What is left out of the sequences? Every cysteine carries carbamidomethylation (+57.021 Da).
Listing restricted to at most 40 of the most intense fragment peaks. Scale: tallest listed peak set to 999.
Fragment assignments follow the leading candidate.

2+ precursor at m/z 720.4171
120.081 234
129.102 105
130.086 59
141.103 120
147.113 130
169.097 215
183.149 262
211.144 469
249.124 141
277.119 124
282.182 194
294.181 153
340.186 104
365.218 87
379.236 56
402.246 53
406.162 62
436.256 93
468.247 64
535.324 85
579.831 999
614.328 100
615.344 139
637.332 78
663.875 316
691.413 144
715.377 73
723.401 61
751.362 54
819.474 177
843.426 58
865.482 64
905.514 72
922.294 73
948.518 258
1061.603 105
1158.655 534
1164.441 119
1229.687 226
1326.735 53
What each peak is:
- y1, 147.113
- y2, 294.181
- y3, 365.218
- y4, 436.256
- y5, 535.324
- y7, 691.413
- y8, 819.474
- y9, 948.518
- y10, 1061.603
- y11, 1158.655
- y11^2, 579.831
- y12, 1229.687
- y12^2, 615.344
- y13, 1326.735
- y13^2, 663.875
- b2, 211.144
- b3, 282.182
- b4, 379.236
- b9, 905.514
- y1-18, 129.102
- y1-17, 130.086
- a2, 183.149
- internal-PA-28, 141.103
- internal-PA, 169.097
- internal-PLE, 340.186
- internal-PLEQ, 468.247
- immonium F, 120.081
Likeliest peptide: IPAPLEQGVVAAFK
Estimated confidence: 99%
Alternative assignments: none close
PTMs: none | Calculated mass: 1438.8184 Da | Precursor error: +0.9 ppm | Backbone bonds with an ion: 12 of 13 | Protein's organism: Homo sapiens | Neutral mass: 1438.820 Da

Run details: Sample origin: Homo sapiens. Fragmentation: HCD.